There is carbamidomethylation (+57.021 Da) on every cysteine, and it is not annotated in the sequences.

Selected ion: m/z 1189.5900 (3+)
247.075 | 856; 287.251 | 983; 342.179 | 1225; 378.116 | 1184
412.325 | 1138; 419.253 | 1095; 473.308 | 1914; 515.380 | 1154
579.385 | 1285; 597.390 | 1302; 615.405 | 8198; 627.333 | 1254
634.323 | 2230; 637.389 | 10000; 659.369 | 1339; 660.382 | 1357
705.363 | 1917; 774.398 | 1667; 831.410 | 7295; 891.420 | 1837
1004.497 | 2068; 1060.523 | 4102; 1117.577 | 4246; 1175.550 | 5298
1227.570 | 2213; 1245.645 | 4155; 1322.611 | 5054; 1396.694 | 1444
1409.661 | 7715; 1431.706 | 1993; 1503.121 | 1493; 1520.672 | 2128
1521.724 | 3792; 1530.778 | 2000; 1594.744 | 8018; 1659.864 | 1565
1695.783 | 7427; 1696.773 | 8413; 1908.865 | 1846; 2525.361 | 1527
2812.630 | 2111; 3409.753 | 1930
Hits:
#1 YDKNLAGEILQWVQNVTGQSFDTQGDADNLVK (0.99)
Modified residues: none | Formula: C156H240N42O54 | Calculated mass: 3565.7325 Da | Error: +4.4 ppm | Share of listed intensity explained: 64% | Source protein: CPN-1 (cpn-1, G5EFB5) | Position in protein: 27-58 | Precursor neutral mass: 3565.748 Da
Fragment annotation: y16 iso1 1696.773; y15 1594.744; y13 1409.661; y16 1695.783; y8 831.410; y11 1175.550; y12 1322.611; b10 1117.577; b11 1245.645; y10 1060.523; b5 634.323; y14-17 1520.672; b9 1004.497; b13 1530.778; b12 1431.706; b6 705.363; y4 473.308; y18 1908.865; b8 891.420; y7 774.398; y6 659.369

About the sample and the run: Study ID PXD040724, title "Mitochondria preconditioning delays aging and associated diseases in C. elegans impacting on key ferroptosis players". The sample was obtained from Caenorhabditis elegans. About 4000 worms per sample lysed with a TissueLyser II, in-solution tryptic digestion, micro-SPE clean-up, LC-MS/MS on a Q Exactive. Conditions of this sample: material: whole worms; extract: tryptic digest of worm lysate. enzyme=trypsin. Acquisition instrument: Q Exactive.